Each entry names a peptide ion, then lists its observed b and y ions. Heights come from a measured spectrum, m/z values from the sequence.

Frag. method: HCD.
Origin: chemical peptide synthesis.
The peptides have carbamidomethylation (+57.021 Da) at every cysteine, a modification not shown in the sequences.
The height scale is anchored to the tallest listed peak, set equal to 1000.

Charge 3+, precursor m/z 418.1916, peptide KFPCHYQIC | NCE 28
[179.048,1000] (y1);[481.221,500] (b7^2+);[417.192,160] (b6^2+);[833.376,140] (b6)
[670.313,120] (b5);[276.171,100] (b2);[292.133,90] (y2);[961.435,80] (b7)
[537.763,60] (b8^2+);[335.660,50] (b5^2+)

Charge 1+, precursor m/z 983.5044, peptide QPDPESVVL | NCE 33
[643.366,1000] (y6);[852.410,833] (b8);[753.341,722] (b7);[341.146,611] (b3)
[226.119,389] (b2);[654.273,389] (b6);[231.170,333] (y2);[438.198,167] (b4)
[567.241,167] (b5);[758.393,111] (y7);[855.446,111] (y8)

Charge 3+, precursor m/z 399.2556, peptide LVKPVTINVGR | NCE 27
[445.252,1000] (y4);[638.424,310] (b6);[331.209,230] (y3);[558.336,210] (y5)
[232.140,190] (y2);[492.303,180] (y9^2+);[855.505,170] (y8);[659.383,100] (y6)
[213.160,70] (b2);[175.119,60] (y1);[537.376,50] (b5);[751.508,40] (b7)
[319.715,30] (b6^2+);[758.452,30] (y7);[223.130,20] (y4^2+);[279.672,20] (y5^2+)
[541.838,20] (y10^2+);[865.551,20] (b8);[341.255,10] (b3)

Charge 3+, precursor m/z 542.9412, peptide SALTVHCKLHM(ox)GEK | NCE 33
[678.332,1000] (y11^2+);[734.874,1000] (y12^2+);[578.273,590] (y9^2+);[159.076,500] (b2)
[627.808,350] (y10^2+);[147.113,190] (y1);[1018.481,170] (y8);[480.212,130] (y4)
[272.160,120] (b3);[617.271,120] (y5);[333.177,110] (y3);[509.744,100] (y8^2+)
[730.355,100] (y6);[770.392,80] (y13^2+);[858.450,70] (y7);[1155.540,70] (y9)
[373.208,60] (b4);[276.155,50] (y2);[574.306,50] (b10^2+);[429.729,40] (y7^2+)
[676.334,40] (b12^2+);[740.855,40] (b13^2+)